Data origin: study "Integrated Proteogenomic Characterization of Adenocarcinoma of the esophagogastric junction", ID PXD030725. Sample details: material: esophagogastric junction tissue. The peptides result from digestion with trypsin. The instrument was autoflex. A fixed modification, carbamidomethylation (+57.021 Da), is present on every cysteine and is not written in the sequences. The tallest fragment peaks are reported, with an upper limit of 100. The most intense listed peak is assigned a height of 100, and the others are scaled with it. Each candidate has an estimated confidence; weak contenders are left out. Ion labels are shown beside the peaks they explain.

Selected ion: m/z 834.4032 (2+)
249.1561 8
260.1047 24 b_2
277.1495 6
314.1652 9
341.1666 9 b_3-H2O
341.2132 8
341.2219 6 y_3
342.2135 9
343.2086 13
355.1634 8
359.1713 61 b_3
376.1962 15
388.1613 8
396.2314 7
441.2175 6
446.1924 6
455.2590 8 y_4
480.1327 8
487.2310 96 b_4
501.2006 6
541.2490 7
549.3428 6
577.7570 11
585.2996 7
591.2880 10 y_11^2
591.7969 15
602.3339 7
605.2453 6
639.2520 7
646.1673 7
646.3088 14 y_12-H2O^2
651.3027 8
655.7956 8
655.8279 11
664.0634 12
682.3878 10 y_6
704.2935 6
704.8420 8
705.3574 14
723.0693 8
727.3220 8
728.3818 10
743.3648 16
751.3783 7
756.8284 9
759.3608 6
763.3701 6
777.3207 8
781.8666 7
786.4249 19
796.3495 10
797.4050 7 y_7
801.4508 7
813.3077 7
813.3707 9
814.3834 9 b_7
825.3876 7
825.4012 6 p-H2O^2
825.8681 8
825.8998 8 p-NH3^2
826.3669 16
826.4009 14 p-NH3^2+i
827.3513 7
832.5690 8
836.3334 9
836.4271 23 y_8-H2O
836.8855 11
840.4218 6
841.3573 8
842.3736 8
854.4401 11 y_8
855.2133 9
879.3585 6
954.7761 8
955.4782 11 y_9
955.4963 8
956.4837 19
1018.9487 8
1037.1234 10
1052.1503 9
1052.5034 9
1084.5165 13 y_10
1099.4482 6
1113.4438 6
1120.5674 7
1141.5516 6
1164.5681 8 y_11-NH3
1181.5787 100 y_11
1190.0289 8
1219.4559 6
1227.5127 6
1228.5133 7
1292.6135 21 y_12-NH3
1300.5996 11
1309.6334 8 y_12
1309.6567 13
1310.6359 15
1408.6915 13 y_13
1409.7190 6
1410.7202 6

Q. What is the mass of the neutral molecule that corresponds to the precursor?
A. (m/z − 1.00728) × 2 = 1666.792 Da.

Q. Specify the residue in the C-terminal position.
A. Lysine, symbol K.

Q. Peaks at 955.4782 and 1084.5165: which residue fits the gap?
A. Peak-to-peak difference 129.0383; matches glutamate (E), residue mass 129.0426.

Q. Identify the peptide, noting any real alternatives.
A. CVVQPETGDLNNPPK
Confidence: firm

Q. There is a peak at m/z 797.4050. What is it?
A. That peak, m/z 797.4050, is y_7: the last 7 residues (DLNNPPK), charge 1+.

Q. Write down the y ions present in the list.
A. y3, y4, y6, y7, y8, y9, y10, y11, y12 and y13.